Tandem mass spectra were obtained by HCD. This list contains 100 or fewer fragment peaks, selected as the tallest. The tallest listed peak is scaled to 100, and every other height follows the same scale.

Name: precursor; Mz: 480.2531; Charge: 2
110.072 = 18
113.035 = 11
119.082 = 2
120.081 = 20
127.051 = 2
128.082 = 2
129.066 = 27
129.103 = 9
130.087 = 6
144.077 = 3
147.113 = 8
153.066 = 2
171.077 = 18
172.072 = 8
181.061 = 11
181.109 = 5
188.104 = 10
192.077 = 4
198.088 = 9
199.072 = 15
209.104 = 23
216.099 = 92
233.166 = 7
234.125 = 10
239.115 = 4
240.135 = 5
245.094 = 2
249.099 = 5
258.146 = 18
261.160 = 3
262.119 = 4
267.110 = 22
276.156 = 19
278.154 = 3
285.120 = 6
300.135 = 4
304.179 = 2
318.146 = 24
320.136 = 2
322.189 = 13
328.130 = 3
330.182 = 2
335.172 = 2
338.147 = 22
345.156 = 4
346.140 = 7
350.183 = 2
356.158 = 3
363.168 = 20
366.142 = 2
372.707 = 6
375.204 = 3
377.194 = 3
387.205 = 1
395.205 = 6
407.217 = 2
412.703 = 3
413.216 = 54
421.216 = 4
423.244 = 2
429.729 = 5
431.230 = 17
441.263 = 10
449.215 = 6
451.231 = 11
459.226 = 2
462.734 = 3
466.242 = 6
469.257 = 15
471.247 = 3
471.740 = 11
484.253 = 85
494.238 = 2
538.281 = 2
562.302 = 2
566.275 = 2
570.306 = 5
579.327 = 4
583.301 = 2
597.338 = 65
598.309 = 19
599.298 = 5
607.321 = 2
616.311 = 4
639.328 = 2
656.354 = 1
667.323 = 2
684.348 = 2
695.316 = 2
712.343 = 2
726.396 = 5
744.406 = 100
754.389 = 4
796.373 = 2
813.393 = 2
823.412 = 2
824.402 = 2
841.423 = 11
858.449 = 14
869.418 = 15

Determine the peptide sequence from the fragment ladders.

The precursor at m/z 480.2531 with charge 2+ has a neutral mass of 958.492 Da.

y ions in order from the C-terminus, measured from water plus a proton (19.018):
y1 147.113: +128.095 = K
y2 276.156: +129.043 = E
y3 413.216: +137.060 = H
y4 484.253: +71.037 = A
y5 597.338: +113.085 = L/I
y6 744.406: +147.068 = F
y7 858.449: +114.043 = N
Gap between the last y ion and the whole peptide (MH+): 101.05 = T

b series, read from the N-terminus, beginning at a proton (1.007):
b2 216.099: +215.092 = a gap (could be N + T, or Q + S, in either order)
b3 363.168: +147.069 = F
b 684.348: +321.180 = unidentified residues
b 813.393: +129.045 = E
Difference between MH+ less water and the last b ion: 128.10 = K

The peptide that matches is TNFLAHEK, with a calculated mass of 958.487 Da. Note that the steps do not separate L from I.

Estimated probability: 0.99
Peaks accounted for:
y1+	147.113
y2+	276.156
y3+	413.216
y4+	484.253
y5+	597.338
y6+	744.406
y6++	372.707
y7+	858.449
y7++	429.729
b2+	216.099
b3+	363.168
b6+	684.348
b7+	813.393
y1-H2O+	129.103
y1-NH3+	130.087
y2-H2O+	258.146
y3-H2O+	395.205
y4-H2O+	466.242
y5-H2O+	579.327
y6-H2O+	726.396
y7-NH3+	841.423
y7-NH3++	421.216
b2-H2O+	198.088
b2-NH3+	199.072
b3-H2O+	345.156
b3-NH3+	346.140
b4-NH3+	459.226
b6-NH3+	667.323
b7-NH3+	796.373
a2+	188.104
a3+	335.172
a6+	656.354
precursor-H2O++	471.247
precursor-NH3++	471.740
int. AH-CO	181.109
int. AH	209.104
int. FL-CO	233.166
int. NF-CO	234.125
int. HE-CO	239.115
int. HE-H2O	249.099
int. FL	261.160
int. NF	262.119
int. HE	267.110
int. AHE-H2O	320.136
int. LAH	322.189
int. AHE	338.147
int. NFL	375.204
int. LAHE	451.231
int. FLAH	469.257
imm. H	110.072
imm. F	120.081